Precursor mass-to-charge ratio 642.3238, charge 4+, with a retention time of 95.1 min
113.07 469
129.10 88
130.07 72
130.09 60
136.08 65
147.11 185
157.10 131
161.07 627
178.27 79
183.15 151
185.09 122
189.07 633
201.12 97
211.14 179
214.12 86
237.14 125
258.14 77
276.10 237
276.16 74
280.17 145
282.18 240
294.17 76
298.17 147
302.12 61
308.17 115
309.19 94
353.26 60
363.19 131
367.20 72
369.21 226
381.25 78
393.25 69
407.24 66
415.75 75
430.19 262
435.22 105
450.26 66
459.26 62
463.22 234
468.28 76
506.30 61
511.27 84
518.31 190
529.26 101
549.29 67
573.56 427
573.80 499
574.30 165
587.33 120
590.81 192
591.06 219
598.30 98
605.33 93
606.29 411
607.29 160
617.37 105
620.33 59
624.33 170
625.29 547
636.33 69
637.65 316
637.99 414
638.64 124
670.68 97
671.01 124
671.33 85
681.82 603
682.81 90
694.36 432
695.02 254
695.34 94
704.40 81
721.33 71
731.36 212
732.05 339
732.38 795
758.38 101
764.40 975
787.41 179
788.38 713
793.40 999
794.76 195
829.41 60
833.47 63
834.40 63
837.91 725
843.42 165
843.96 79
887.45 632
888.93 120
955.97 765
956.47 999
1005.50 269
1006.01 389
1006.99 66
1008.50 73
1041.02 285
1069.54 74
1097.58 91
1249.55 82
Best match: GMSPLAVHVVNVLGGREEDGWSEK (prob. 99%)
Modified residues: none
Formula: C111H176N32O36S
Calculated monoisotopic mass: 2565.2646 Da
Precursor mass error: +0.6 ppm
Bond coverage: 16 of 23
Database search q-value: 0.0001
Precursor neutral mass: 2565.266 Da
Residues the ladder does not order: G1-M2, G14-D19, G20-W21
Ions assigned: 147.11 y1, 276.16 y2, 363.19 y3, 606.29 y5, 1249.55 y11, 625.29 y11^2, 681.82 y12^2, 731.36 y13^2, 788.38 y14^2, 837.91 y15^2, 887.45 y16^2, 955.97 y17^2, 637.65 y17^3, 1005.50 y18^2, 670.68 y18^3, 1041.02 y19^2, 694.36 y19^3, 1097.58 y20^2, 732.05 y20^3, 764.40 y21^3, 573.56 y21^4, 189.07 b2, 276.10 b3, 793.40 b8, 129.10 y1-18, 130.09 y1-17, 258.14 y2-18, 130.07 y2-17^2, 829.41 y15-17^2, 161.07 a2, 157.10 int SP-28, 183.15 int PL-28, 185.09 int SP, 211.14 int PL, 214.12 int VN, 237.14 int VH, 280.17 int SPL-18, 298.17 int SPL, 308.17 int AVH, 369.21 int SPLA, 407.24 int AVHV, 518.31 int PLAVH, 573.80 y21^4 13C, 732.38 y20^3 13C, 956.47 y17^2 13C, 1006.01 y18^2 13C

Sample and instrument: Experimental condition: organism: Saccharomyces cerevisiae. The proteins were cleaved with trypsin. Peptides were fragmented with HCD.